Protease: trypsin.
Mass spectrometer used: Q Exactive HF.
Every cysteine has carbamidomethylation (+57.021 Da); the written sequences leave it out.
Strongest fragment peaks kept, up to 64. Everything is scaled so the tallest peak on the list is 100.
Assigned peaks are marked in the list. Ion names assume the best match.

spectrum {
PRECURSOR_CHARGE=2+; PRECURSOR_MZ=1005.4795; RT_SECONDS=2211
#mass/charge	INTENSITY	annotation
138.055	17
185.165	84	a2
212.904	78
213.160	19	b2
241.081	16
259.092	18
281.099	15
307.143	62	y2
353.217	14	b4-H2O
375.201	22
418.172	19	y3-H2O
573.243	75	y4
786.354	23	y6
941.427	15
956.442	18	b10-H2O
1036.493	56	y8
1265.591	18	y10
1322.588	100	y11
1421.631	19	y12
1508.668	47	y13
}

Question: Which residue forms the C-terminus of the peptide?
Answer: Lysine (K).

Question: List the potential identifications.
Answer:
1. VIGTMSVGNDHINVHECK [near certain]

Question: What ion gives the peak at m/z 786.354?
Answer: The peak at m/z 786.354 is the ion y6, which here means the last 6 residues (NVHECK), charge 1+.